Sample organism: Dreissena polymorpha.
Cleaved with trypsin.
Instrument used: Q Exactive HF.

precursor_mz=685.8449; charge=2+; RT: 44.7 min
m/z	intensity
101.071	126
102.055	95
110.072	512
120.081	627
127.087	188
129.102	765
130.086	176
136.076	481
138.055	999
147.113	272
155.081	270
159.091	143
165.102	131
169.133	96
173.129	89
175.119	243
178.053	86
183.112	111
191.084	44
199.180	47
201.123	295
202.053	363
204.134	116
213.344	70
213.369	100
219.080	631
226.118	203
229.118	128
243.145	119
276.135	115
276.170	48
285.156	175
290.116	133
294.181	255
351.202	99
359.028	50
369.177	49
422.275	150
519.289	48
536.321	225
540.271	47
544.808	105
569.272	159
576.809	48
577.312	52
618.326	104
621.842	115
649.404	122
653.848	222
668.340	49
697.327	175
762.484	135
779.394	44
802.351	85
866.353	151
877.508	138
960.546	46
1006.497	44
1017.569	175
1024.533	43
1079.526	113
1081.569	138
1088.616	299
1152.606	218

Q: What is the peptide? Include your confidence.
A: AM[Oxidation]AGM[Oxidation]DLINKFK
Certainty: 0.99

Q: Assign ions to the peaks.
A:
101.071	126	n/a
102.055	95	n/a
110.072	512	n/a
120.081	627	imm(F)
127.087	188	n/a
129.102	765	y1-18
130.086	176	y1-17
136.076	481	n/a
138.055	999	n/a
147.113	272	y1
155.081	270	b2-64
159.091	143	n/a
165.102	131	n/a
169.133	96	n/a
173.129	89	n/a
175.119	243	n/a
178.053	86	n/a
183.112	111	n/a
191.084	44	a2
199.180	47	n/a
201.123	295	n/a
202.053	363	n/a
204.134	116	n/a
213.344	70	n/a
213.369	100	n/a
219.080	631	b2
226.118	203	b3-64
229.118	128	n/a
243.145	119	n/a
276.135	115	n/a
276.170	48	y2-18
285.156	175	n/a
290.116	133	b3
294.181	255	y2
351.202	99	n/a
359.028	50	n/a
369.177	49	n/a
422.275	150	y3
519.289	48	y4-17
536.321	225	y4
540.271	47	n/a
544.808	105	y10-64^2
569.272	159	n/a
576.809	48	y10^2
577.312	52	y10^2 13C
618.326	104	n/a
621.842	115	n/a
649.404	122	y5
653.848	222	p-64^2
668.340	49	n/a
697.327	175	n/a
762.484	135	y6
779.394	44	n/a
802.351	85	n/a
866.353	151	n/a
877.508	138	y7
960.546	46	y8-64
1006.497	44	n/a
1017.569	175	y9-64
1024.533	43	y8
1079.526	113	n/a
1081.569	138	y9
1088.616	299	n/a
1152.606	218	y10
Probably mixed in: HTSVTNGYESNAQVSMFGK [z=3] - 204.134 y2, 351.202 y3, 569.272 y5, 668.340 y6, 697.327 b7